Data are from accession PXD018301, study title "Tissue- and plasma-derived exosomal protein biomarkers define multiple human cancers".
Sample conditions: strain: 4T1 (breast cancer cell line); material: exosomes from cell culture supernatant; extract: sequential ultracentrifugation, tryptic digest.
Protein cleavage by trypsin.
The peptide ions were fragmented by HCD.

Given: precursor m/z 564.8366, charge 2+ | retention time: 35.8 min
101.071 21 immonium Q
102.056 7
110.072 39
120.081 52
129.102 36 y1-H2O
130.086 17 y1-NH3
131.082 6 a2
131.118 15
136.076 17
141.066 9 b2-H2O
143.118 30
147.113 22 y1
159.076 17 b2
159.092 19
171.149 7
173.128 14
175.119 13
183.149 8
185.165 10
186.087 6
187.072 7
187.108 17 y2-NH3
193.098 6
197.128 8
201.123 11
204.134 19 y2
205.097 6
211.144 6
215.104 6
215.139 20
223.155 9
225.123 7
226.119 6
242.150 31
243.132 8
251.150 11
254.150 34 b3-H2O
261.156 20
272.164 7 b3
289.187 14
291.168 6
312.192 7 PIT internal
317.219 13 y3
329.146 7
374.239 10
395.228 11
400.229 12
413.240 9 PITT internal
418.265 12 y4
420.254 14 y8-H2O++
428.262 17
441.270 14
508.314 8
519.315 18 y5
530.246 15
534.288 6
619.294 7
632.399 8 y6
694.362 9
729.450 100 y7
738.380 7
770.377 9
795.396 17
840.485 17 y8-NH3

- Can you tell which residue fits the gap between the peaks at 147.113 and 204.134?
  Here the gap is 57.021, a match for glycine (G) with its residue mass of 57.021.

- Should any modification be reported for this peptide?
  Modifications to report: none.

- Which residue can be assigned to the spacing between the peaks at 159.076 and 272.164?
  The difference is 113.088, which corresponds to leucine or isoleucine (L/I), residue mass 113.084.

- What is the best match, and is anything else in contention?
  ASLQPITTLGK
Chance of being right: 99%
Other possibilities: none

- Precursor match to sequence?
  Calculated m/z 564.8348 implies an error of +3.2 ppm.

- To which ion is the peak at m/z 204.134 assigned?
  m/z 204.134, ion y2, the last 2 residues (GK), charge 1+.

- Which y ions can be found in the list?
  y1, y2, y3, y4, y5, y6 and y7.

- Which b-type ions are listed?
  b2 and b3.